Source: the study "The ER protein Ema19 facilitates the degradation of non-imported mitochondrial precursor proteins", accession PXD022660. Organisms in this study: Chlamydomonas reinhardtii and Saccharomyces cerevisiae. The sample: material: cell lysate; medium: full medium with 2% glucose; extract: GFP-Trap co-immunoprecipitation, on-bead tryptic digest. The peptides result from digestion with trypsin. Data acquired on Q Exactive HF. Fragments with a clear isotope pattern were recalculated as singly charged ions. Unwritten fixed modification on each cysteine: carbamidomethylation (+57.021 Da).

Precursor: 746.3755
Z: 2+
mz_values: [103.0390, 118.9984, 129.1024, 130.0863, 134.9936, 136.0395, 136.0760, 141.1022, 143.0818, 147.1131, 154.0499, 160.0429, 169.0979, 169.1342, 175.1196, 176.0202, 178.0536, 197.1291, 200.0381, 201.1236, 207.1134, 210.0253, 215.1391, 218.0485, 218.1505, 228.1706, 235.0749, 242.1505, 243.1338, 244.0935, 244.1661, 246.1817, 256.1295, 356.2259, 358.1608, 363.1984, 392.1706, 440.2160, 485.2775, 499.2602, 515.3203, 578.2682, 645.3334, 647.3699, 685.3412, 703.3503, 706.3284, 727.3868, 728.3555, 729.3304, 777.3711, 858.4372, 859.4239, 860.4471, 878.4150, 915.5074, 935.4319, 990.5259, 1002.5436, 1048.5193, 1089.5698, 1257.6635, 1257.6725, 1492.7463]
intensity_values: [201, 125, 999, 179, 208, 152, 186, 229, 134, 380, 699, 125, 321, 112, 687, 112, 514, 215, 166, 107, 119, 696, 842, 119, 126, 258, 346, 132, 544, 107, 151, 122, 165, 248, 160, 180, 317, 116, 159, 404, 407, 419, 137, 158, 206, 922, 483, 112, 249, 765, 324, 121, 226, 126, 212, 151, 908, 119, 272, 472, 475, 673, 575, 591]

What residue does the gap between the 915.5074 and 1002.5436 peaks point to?
The gap amounts to 87.0362; the matching residue is serine (S) at residue mass 87.0320.

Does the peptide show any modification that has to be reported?
Yes, the following: oxidation on M2.

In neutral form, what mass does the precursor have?
Computed: 1490.736 Da. Method: (m/z − 1.00728) × 2.

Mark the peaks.
129.1024 → y1-H2O
729.3304 → b8-H2O
1257.6725 → y13
1089.5698 → y11
515.3203 → y5
147.1131 → y1
235.0749 → b2
1002.5436 → y10
130.0863 → y1-NH3
915.5074 → y9
218.1505 → y2
201.1236 → y2-NH3

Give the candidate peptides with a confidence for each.
SM[+15.9949]PASSGLETPVTAK (90%)

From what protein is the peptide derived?
3-hydroxy-3-methylglutaryl-coenzyme A reductase 2 (HMG2, P12684, Saccharomyces cerevisiae), residues 556 to 570.

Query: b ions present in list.
b2.